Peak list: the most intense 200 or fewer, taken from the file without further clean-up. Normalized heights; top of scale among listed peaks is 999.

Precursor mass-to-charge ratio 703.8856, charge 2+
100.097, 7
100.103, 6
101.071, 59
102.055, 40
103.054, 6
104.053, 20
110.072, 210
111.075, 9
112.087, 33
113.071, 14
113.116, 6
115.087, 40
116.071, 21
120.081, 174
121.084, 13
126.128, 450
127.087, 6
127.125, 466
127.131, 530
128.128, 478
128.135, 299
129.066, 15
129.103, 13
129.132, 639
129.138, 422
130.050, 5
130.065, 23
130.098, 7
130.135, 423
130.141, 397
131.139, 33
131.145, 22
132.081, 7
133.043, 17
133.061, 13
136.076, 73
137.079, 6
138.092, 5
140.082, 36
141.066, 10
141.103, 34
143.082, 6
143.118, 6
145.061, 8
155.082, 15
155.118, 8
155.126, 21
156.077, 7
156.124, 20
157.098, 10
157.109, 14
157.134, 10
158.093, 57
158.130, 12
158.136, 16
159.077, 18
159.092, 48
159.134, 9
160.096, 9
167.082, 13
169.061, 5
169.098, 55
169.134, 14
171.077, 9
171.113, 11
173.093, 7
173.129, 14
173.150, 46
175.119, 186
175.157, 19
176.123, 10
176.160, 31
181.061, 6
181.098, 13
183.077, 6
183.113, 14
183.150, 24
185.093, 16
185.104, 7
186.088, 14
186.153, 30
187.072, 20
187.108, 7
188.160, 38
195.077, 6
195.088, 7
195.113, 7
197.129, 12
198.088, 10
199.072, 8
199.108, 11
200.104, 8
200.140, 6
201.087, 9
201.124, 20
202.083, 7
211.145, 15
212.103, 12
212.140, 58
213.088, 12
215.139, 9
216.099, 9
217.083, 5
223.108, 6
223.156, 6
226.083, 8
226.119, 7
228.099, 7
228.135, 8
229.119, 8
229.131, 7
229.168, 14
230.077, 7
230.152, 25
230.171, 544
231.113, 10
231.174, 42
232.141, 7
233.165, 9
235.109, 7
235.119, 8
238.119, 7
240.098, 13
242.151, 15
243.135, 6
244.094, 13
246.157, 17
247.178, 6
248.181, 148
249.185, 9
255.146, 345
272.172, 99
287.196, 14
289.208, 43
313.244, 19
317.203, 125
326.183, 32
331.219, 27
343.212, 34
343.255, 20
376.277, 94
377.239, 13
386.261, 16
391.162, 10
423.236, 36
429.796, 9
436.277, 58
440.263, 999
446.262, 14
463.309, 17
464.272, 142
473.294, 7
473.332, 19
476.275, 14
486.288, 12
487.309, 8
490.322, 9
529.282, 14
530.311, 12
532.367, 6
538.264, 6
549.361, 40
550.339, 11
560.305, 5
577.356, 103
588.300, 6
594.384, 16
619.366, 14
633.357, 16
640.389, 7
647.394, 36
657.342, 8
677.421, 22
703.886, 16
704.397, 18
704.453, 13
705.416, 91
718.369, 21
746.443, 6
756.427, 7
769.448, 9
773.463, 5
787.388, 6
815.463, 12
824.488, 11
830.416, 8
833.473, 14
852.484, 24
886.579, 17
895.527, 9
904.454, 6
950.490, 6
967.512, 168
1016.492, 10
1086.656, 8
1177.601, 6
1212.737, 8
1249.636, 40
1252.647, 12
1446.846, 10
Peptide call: [TMT6plex]-SFLQFDPAPR
Chance of being right: 99%
Mods: a TMT 6/10/11-plex tag on the N-terminus
Chemical formula: C63[13C]4H100N15[15N]O17
Calculated mass: 1405.7557 Da
Error: +0.7 ppm
Share of listed intensity explained: 75%
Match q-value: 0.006
Specificity: one end was not made by the enzyme
Peak labels:
- 101.071: immonium Q
- 112.087: immonium R-NH3
- 120.081: immonium F
- 121.084: immonium F iso1
- 126.128: tag reporter
- 127.125: tag reporter
- 127.131: tag reporter
- 128.128: tag reporter
- 128.135: tag reporter
- 129.132: tag reporter
- 129.138: tag reporter
- 130.135: tag reporter
- 130.141: tag reporter
- 131.139: tag reporter
- 131.145: tag reporter
- 141.103: int(PA-CO)
- 157.109: y(1)-H2O
- 158.093: y(1)-NH3
- 169.098: int(PA)
- 175.119: y(1)
- 176.123: y(1) iso1
- 185.093: int(DP-CO)
- 213.088: int(DP)
- 230.171: whole tag
- 231.174: whole tag iso1
- 242.151: int(LQ)
- 255.146: y(2)-NH3
- 272.172: y(2)
- 289.208: a(1)
- 317.203: b(1)
- 326.183: y(3)-NH3
- 343.212: y(3)
- 391.162: int(QFD)
- 423.236: y(4)-NH3
- 436.277: a(2)
- 440.263: y(4)
- 446.262: b(2)-H2O
- 464.272: b(2)
- 538.264: y(5)-NH3
- 549.361: a(3)
- 577.356: b(3)
- 703.886: precursor²⁺
- 824.488: a(5)
- 830.416: y(7)
- 852.484: b(5)
- 950.490: b(6)-NH3
- 967.512: b(6)

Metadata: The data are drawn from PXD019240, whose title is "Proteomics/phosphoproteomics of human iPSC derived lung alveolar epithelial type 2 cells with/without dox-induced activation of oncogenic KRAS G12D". The origin of the sample is Homo sapiens. Enzyme: trypsin. Recorded on Q Exactive HF-X. Peaks come from MaxQuant's processed lists, in which most multiply charged fragments are given as 1+.